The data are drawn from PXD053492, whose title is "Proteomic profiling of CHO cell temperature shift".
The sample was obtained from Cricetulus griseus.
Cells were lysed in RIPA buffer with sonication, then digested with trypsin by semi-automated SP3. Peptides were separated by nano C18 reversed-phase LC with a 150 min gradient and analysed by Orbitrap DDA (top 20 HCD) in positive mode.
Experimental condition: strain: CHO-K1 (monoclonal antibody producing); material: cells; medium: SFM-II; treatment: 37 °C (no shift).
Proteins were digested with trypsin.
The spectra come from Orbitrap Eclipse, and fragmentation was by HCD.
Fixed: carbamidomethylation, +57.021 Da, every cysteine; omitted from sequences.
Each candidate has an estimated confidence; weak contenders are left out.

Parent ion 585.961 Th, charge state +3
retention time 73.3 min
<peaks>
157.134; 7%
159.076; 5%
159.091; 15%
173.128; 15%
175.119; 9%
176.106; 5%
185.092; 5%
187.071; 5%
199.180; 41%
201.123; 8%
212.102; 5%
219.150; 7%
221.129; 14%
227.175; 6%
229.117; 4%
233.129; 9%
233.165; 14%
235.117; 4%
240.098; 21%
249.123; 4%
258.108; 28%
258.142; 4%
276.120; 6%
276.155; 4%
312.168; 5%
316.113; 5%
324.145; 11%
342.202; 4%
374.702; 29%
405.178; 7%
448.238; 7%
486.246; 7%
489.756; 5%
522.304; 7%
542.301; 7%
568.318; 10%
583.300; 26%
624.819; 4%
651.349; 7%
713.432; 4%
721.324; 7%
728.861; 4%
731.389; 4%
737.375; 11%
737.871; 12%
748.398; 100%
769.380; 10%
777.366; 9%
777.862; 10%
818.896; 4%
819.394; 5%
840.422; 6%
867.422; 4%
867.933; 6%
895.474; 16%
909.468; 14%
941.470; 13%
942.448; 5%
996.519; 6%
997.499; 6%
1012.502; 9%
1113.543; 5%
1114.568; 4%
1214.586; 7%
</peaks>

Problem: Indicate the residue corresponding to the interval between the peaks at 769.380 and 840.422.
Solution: The match is alanine (A): gap 71.042, residue mass 71.037.

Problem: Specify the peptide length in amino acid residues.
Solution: 16 residues long.

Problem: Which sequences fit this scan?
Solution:
#1 LIDAETTATAWPHMAK | 0.99

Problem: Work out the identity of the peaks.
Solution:
486.246	y4
583.300	y5
769.380	y6
840.422	y7
941.470	y8
1012.502	y9
1113.543	y10
1214.586	y11
227.175	b2
342.202	b3
201.123	y2-NH3
235.117	y4-NH3++
199.180	a2
316.113	int DAE
159.091	immonium W

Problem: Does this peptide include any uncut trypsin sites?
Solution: No, none.

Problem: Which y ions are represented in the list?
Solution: y4, y5, y6, y7, y8, y9, y10 and y11.

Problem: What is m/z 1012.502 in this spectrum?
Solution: m/z 1012.502, ion y9, the last 9 residues (ATAWPHMAK), charge 1+.

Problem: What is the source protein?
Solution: Triokinase/FMN cyclase (Tkfc, G3II70), residues 326 to 341 (other genes whose proteins hold it: 1).